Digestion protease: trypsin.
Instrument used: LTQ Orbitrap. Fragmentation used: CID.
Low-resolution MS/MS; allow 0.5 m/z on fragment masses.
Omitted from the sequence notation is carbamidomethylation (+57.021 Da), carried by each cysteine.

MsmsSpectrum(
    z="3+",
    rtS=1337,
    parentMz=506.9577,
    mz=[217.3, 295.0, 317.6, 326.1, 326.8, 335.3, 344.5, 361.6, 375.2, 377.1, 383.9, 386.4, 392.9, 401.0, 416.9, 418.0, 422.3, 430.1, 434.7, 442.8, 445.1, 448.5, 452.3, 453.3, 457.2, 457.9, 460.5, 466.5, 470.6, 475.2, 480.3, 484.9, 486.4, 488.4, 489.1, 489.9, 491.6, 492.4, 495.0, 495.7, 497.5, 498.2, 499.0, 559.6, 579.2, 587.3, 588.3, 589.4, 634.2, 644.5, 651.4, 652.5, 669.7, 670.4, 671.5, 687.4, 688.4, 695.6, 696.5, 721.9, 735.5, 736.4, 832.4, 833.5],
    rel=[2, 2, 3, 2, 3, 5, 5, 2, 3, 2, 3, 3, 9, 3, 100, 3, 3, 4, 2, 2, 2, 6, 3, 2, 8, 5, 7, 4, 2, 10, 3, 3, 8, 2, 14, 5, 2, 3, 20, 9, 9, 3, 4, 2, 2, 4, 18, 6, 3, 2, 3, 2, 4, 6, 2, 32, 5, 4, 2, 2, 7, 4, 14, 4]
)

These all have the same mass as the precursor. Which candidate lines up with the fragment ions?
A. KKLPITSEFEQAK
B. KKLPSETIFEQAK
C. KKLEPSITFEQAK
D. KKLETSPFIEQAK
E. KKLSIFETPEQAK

D. Totals of matched b and y ions: 5 for A, 6 for B, 5 for C, 15 for D and 5 for E.

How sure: 99%
Ion assignments: 392.9 [b7++], 416.9 [y7++], 475.2 [y4], 587.3 [b10++], 588.3 [y5], 589.4 [y5 isotope], 651.4 [b11++], 687.4 [b6], 688.4 [b6 isotope], 735.5 [y6], 736.4 [y6 isotope], 832.4 [y7], 833.5 [y7 isotope]